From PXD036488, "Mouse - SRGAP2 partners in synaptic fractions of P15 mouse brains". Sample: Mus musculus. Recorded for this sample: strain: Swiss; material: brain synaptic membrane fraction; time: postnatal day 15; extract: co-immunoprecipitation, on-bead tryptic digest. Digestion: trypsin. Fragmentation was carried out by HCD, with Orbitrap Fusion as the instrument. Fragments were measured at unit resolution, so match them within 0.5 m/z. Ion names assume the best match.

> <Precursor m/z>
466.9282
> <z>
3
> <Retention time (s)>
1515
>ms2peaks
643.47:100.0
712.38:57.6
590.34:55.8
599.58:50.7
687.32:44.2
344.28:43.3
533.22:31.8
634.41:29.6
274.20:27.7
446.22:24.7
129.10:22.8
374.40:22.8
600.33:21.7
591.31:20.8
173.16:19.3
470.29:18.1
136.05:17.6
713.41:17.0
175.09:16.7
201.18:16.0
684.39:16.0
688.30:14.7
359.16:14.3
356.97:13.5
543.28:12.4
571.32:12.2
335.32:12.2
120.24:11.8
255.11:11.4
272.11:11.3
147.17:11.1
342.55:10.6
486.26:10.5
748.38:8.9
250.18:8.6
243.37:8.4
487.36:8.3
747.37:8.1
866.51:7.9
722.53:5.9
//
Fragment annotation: 173.16 is a2, 175.09 is y1, 201.18 is b2, 255.11 is y2-NH3, 272.11 is y2, 335.32 is y7-H2O++, 344.28 is y7++, 356.97 is b6++, 359.16 is y3, 446.22 is y4, 470.29 is b4, 533.22 is y5, 543.28 is y10++, 590.34 is y6, 591.31 is y6 isotope, 599.58 is y11++, 634.41 is y12-H2O++, 643.47 is y12++, 687.32 is y7, 688.30 is y7 isotope, 712.38 is b6, 713.41 is b6 isotope, 866.51 is b8
Match: LSLRIEPGSSSPR
Posterior probability: 0.99
Elemental formula: C59H103N19O20
Monoisotopic mass: 1397.7627 Da
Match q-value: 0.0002
From protein: Ras-specific guanine nucleotide-releasing factor RalGPS1 (Ralgps1, A2AR50)
Species: Mus musculus
Measured neutral mass: 1397.763 Da
Order not fixed by the main ion series: I5-E6